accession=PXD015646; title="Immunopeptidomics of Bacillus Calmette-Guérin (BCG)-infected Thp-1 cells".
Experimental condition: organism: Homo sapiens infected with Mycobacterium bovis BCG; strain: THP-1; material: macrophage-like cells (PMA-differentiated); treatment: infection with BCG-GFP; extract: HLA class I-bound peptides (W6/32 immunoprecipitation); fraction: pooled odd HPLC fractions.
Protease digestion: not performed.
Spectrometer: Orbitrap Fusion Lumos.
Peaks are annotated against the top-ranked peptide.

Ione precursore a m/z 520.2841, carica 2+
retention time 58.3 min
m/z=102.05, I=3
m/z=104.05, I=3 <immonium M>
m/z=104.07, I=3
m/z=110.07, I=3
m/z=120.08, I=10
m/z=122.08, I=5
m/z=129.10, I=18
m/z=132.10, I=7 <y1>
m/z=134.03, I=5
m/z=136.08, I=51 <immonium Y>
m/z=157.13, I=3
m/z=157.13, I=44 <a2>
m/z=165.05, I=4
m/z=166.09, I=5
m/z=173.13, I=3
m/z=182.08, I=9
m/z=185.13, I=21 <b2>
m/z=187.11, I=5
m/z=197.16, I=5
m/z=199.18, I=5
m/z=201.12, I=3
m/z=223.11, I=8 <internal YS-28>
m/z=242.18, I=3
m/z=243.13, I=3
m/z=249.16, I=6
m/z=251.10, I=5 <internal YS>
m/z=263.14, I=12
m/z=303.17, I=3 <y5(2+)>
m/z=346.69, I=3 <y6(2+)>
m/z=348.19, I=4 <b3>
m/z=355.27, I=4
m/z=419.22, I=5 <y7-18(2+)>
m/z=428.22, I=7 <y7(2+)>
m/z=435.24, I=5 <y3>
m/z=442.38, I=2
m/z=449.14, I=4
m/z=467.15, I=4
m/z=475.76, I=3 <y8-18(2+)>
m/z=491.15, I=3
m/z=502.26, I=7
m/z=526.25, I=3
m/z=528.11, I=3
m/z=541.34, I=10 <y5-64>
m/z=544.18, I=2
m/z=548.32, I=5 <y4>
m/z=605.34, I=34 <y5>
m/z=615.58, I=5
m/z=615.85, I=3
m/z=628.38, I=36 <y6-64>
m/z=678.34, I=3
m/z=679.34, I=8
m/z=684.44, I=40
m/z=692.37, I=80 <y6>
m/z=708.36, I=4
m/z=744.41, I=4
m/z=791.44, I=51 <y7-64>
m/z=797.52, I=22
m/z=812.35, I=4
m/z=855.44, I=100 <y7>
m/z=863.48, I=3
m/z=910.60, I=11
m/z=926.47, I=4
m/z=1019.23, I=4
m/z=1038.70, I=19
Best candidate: ALYSGLM[Oxidation]RL
P(correct): 0.99
PTMs: oxidation on M7
Elemental formula: C46H78N12O13S
Precursor mass error: +0.4 ppm
Share of listed intensity explained: 64%
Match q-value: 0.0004
Source protein: Cytochrome P450 2S1 (CYP2S1, Q96SQ9)
Residues: 52-60
Measured neutral mass: 1038.554 Da